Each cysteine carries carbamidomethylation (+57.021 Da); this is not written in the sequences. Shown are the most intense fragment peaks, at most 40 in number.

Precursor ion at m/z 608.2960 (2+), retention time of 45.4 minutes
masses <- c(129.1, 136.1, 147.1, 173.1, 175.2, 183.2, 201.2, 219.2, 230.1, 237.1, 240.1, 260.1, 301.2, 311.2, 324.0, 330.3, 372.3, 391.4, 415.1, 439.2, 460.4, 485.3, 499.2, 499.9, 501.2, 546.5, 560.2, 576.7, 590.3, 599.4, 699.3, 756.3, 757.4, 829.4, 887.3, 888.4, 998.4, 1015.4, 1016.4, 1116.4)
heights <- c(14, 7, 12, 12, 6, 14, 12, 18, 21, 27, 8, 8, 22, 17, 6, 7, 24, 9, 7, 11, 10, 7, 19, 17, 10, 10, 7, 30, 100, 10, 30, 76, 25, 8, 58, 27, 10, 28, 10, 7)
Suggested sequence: VTQMGPYTYR
Confidence: 99%
Modified residues: none
Calculated mass: 1214.5754 Da
Precursor mass error: +1.7 ppm
Matched intensity: 54%
Peak identities:
ion	m/z
y1	175.2
y3	439.2
y5	699.3
y6	756.3
y7	887.3
y8	1015.4
y9	1116.4
b2	201.2
b4	460.4
y8-NH3	998.4
b2-H2O	183.2
b3-H2O	311.2
b5-H2O	499.2
a2	173.1
a3	301.2
precursor-H2O(2+)	599.4
Imm-Y	136.1
y6 13C	757.4
y7 13C	888.4
y8 13C	1016.4

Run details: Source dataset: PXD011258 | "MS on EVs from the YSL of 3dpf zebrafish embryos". In terms of species, the sample is from Danio rerio. Sample conditions: material: extracellular vesicles. The peptides come from proteins digested with trypsin. How were the spectra acquired? On LTQ Orbitrap, using HCD. The fragment scans are low resolution (about ±0.5 m/z).